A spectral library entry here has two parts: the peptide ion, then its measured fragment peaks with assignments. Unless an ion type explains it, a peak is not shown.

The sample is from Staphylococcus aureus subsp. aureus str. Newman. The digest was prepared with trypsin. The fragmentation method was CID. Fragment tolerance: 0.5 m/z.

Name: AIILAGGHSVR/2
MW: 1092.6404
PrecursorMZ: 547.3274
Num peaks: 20
185.1 108 b2
298.2 310 b3
342.2 108 y7^2
361.1 85 y3
383.3 84 a4
398.7 396 y8^2
411.3 141 b4
455.4 709 y9^2
482.2 161 b5
498.3 99 y4
511.7 120 y10^2
538.1 450 precursor-18^2
555.3 150 y5
612.3 999 y6
613.3 133 y6 M+1
683.3 958 y7
684.4 130 y7 M+1
733.5 83 b8
796.5 402 y8
909.6 142 y9
P(correct): 99%

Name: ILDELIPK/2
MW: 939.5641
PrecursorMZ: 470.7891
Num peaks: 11
199.1 170 a2
226.2 37 y2-18
227.2 177 b2
244.1 163 y2
342.2 36 b3
357.3 72 y3
584.4 55 b5
599.3 54 y5
697.4 152 b6
714.5 999 y6
827.6 118 y7
P(correct): 99%

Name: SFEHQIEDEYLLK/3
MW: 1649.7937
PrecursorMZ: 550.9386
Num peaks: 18
207.1 195 a2
235.1 64 b2
260.1 54 y2
371.8 64 b6^2
436.3 834 b7^2
493.9 61 b8^2
536.3 128 y4
629.3 61 b5
639.8 139 b10^2
644.5 163 y10^2
696.6 152 b11^2
700.1 434 y11-18^2
709.0 999 y11^2
742.3 91 b6
780.5 323 y6
781.5 89 y6 M+1
909.5 177 y7
910.6 65 y7 M+1
P(correct): 99%